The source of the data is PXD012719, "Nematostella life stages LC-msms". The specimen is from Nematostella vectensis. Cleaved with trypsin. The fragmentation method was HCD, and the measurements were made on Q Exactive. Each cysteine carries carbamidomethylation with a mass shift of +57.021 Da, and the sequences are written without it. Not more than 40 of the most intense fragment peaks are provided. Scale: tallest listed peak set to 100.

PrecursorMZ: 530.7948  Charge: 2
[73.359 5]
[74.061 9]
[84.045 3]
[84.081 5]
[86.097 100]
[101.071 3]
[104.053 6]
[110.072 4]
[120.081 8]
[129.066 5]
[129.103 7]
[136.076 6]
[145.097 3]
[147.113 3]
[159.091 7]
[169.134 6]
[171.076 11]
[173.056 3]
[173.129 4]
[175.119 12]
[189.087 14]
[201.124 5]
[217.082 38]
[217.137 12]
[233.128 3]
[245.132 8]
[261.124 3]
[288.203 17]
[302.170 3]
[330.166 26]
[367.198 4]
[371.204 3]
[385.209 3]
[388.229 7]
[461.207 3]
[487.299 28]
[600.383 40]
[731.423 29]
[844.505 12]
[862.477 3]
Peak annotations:
* 175.12 = y1 +R
* 388.23 = y3 +NV
* 487.30 = y4 +V
* 600.38 = y5 +I
* 731.42 = y6 +M
* 844.51 = y7 +L
* 217.08 = b2 +TD
* 330.17 = b3 +L
* 461.21 = b4 +M
* 371.20 = y3-NH3
* 74.06 = a1
* 189.09 = a2
* 302.17 = a3
* 217.14 = internal-LM-CO
* 245.13 = internal-LM
* 86.10 = imm(L/I)
* 104.05 = imm(M)
Possible identities:
- TDLMIVNVR - 99%
Precursor mass error: +0.4 ppm
Backbone bonds with an ion: 6 of 8
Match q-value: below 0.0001
Measured neutral mass: 1059.575 Da